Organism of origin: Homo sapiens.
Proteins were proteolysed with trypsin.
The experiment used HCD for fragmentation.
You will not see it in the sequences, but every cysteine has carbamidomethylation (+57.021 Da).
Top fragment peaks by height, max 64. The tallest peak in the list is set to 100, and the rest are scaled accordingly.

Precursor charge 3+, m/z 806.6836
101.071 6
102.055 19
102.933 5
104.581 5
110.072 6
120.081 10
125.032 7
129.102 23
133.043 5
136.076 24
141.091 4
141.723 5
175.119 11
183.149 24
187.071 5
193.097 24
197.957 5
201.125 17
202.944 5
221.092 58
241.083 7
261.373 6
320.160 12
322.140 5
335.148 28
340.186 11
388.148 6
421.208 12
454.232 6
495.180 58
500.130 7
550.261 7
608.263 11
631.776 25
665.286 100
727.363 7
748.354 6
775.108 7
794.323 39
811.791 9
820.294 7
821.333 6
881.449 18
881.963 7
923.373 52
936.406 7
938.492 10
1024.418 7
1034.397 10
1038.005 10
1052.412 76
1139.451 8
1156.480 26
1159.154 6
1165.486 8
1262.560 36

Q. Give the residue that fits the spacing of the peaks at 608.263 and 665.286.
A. They sit 57.023 apart, and that matches glycine (G) (residue mass 57.021).

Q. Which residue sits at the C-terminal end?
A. Arginine (R).

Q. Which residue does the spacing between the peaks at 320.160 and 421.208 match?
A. Peak-to-peak difference 101.048; matches threonine (T), residue mass 101.048.

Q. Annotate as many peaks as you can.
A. {"y1+ +R": 175.119, "y2+ +C": 335.148, "y3+ +C": 495.180, "y4+ +L": 608.263, "y5+ +G": 665.286, "y6+ +E": 794.323, "y7+ +E": 923.373, "y8+ +E": 1052.412, "y9+ +L": 1165.486, "y10+ +P": 1262.560, "y10++": 631.776, "b2+ +GY": 221.092, "b3+ +V": 320.160, "b4+ +T": 421.208, "b11+": 1156.480, "y8-H2O+": 1034.397, "b5-H2O+": 550.261, "b11-NH3+": 1139.451, "a2+": 193.097, "GE internal": 187.071, "VT internal": 201.125, "PLE internal": 340.186, "SGEN internal": 388.148, "ENPL internal": 454.232, "imm(E)": 102.055, "imm(F)": 120.081, "imm(C(cam))": 133.043, "imm(Y)": 136.076}

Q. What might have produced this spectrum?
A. GYVTFNSSGENPLEEEGLCCR
Match confidence: 0.99

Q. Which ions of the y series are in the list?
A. y1, y2, y3, y4, y5, y6, y7, y8, y9 and y10.

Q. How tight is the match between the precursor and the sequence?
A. +1.1 ppm, based on a calculated m/z of 806.6827.

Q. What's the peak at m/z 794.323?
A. Assignment for m/z 794.323: y6+, i.e. the last 6 residues (EGLCCR), charge 1+.

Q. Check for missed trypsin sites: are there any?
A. None were missed.